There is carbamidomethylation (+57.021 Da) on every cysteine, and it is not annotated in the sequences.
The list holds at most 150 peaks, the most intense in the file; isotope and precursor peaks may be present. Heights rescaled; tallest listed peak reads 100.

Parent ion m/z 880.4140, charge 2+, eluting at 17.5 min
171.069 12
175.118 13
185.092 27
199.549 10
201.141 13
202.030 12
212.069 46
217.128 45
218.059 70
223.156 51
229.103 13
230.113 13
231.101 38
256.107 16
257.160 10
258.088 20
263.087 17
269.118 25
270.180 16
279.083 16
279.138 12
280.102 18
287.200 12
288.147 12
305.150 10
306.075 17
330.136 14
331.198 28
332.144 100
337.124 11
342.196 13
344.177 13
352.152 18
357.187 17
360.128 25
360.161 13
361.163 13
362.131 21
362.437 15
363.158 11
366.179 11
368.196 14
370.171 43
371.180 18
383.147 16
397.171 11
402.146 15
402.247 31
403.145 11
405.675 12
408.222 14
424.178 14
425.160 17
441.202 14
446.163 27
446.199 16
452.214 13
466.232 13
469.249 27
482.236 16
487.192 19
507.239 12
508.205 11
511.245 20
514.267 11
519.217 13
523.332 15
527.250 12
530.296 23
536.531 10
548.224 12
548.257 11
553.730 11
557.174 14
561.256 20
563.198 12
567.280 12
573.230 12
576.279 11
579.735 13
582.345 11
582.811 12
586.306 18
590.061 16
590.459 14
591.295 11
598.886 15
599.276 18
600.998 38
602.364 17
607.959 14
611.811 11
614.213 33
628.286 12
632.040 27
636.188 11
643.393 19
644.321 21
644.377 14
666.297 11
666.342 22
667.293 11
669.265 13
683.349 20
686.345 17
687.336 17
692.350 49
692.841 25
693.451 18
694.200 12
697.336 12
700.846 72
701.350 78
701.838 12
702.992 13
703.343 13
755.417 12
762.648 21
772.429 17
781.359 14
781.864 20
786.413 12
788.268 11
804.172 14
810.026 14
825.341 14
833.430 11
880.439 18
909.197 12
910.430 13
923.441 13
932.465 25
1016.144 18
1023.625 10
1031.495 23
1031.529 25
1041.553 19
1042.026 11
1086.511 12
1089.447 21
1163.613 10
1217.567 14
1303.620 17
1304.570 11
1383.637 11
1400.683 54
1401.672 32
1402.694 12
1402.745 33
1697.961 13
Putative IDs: {"AAGCPSGQVCEIQAGVR": "99%"}
Formula: C70H118N24O25S2; Monoisotopic mass: 1758.8141 Da; Mass error: -0.4 ppm; Matched intensity: 17%; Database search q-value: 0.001
Fragment matches:
y1 175.118
y4 402.247
y5 530.296
y6 643.393
y7 772.429
y8 932.465
y9 1031.529
y12 1303.620
y13 1400.683
y13²⁺ 700.846
b4 360.128
y2-NH3 257.160
y13-NH3 1383.637
y13-NH3²⁺ 692.350
y13²⁺+i 701.350

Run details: The study asks how the cyanotoxin microcystin-LR affects chronic kidney disease progression through the gut–kidney axis, using gut microbiome and gut host proteome profiling. Animals were in four groups: control, microcystin-LR exposure, adenine-induced kidney disease, and adenine plus microcystin-LR, with repeat injections per animal. Protein digestion was performed with trypsin.